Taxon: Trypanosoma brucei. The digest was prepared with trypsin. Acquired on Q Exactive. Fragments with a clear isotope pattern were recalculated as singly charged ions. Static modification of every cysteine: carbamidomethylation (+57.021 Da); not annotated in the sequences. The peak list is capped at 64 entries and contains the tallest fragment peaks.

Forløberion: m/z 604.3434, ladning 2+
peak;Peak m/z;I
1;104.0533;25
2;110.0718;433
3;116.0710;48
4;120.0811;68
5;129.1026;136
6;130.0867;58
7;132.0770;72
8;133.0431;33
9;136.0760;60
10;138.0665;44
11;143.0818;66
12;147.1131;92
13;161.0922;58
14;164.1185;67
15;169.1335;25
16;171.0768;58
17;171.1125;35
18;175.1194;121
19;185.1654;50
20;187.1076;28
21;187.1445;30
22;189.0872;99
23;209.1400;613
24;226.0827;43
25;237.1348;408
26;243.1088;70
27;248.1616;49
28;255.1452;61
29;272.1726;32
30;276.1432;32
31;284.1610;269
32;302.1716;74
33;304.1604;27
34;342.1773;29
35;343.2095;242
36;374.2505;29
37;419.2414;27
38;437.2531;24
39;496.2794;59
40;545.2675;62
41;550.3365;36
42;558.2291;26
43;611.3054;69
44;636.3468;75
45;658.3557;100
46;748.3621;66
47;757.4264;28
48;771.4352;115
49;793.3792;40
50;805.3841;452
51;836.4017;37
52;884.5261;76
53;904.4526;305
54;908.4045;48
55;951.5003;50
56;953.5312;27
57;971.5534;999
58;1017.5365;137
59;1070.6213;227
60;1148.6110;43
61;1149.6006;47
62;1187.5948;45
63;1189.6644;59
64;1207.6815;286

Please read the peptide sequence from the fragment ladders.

A neutral mass of 1206.672 Da follows from the precursor at m/z 604.3434 with charge 2+.

y ions in order from the C-terminus, measured from water plus a proton (19.018):
y1 175.1194: +156.1016 = R
y2 272.1726: +97.0532 = P
y3 343.2095: +71.0369 = A
y5 545.2675: +202.0580 = a mass that would fit A + M, or D + S
y6 658.3557: +113.0882 = L/I
y7 771.4352: +113.0795 = L/I
y8 884.5261: +113.0909 = L/I
y9 971.5534: +87.0273 = S
y10 1070.6213: +99.0679 = V
Step from the final y ion to the whole peptide (MH+): 137.06 = H

b series, N-terminal end first, starting from the mass of a proton (1.007):
b2 237.1348: +236.1275 = a mass that would fit H + V
b4 437.2531: +200.1183 = a mass that would fit L/I + S, or T + V
b5 550.3365: +113.0834 = L/I

Together the steps give HVSLLL<gap 202.0580>APR, with each open stretch written as its mass. Leu and Ile weigh the same, so both are written L.

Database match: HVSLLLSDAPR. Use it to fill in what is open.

202.0580: SD, 202.059 by calculation
The whole peptide comes to 1206.672 Da, against 1206.672 measured.

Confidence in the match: 99%
Peak identities:
110.0718: imm(H)
175.1194: y1
187.1076: int(VS)
209.1400: a2
237.1348: b2
255.1452: y2-NH3
272.1726: y2
343.2095: y3
419.2414: b4-H2O
437.2531: b4
545.2675: y5
550.3365: b5
658.3557: y6
771.4352: y7
884.5261: y8
971.5534: y9
1070.6213: y10
1207.6815: parent